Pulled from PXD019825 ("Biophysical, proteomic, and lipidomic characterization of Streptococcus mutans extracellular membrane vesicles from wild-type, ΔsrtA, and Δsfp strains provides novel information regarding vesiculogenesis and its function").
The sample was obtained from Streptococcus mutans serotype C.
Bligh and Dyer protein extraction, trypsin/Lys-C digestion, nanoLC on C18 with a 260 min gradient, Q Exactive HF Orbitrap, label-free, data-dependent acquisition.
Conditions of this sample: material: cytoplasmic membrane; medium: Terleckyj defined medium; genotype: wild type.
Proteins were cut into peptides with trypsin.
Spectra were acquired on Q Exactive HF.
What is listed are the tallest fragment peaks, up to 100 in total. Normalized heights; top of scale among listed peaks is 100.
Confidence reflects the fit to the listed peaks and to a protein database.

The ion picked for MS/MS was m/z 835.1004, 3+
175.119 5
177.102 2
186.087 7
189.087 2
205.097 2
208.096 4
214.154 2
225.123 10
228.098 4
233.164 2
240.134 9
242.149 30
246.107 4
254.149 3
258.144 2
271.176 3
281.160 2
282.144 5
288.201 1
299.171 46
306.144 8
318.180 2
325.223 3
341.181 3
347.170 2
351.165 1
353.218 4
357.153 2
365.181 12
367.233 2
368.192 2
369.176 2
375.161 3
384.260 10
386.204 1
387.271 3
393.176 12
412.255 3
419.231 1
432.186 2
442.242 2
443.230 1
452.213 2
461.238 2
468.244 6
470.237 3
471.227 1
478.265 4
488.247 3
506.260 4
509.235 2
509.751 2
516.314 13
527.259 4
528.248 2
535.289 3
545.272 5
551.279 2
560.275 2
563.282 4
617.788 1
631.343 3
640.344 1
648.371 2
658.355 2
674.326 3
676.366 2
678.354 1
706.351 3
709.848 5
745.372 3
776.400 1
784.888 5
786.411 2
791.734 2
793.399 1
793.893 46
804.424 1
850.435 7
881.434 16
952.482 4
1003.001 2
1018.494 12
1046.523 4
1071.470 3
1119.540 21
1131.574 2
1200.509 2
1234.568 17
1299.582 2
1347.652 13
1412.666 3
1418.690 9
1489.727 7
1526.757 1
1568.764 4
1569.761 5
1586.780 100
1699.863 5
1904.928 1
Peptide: IQGISTGFIPAALDTHSYDEVIR
Confidence: near certain
Mods: none | Calculated mass: 2502.2755 Da | Mass error: +1.6 ppm | Explained intensity: 82% | Bond coverage: 19 of 22 | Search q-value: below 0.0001 | Protein's organism: Streptococcus mutans | Order not fixed by the main ion series: I1-Q2, G7-F8, S17-Y18
Assigned peaks:
mz,ion
1586.780,y14
299.171,b3
793.893,y14^2+
242.149,b2
1119.540,y9
1234.568,y10
881.434,y7
516.314,y4
1347.652,y11
1018.494,y8
393.176,int. STGF
384.260,a4
225.123,b2-NH3
240.134,int. PAA
1418.690,y12
306.144,int. TGF
186.087,int. QG
1489.727,y13
850.435,y15^2+
468.244,int. PAALD
282.144,b3-NH3
709.848,y12^2+
1569.761,y14-NH3
784.888,y14-H2O^2+
1699.863,y15
175.119,y1
228.098,int. STG-H2O
1568.764,y14-H2O
353.218,int. IPAA
1046.523,y19^2+
246.107,int. STG
952.482,y17^2+
631.343,y5
674.326,y11^2+
387.271,y3
412.255,b4
745.372,y13^2+
271.176,a3
205.097,int. GF
258.144,int. GIS
281.160,b3-H2O
318.180,int. GFI
177.102,int. GF-CO
189.087,int. ST
214.154,a2
1003.001,y18^2+
509.751,y8^2+
560.275,y9^2+
786.411,b8-H2O
1131.574,y21^2+
288.201,y2
617.788,y10^2+
419.231,int. TGFI
804.424,b8
386.204,int. QGIS
776.400,y6-H2O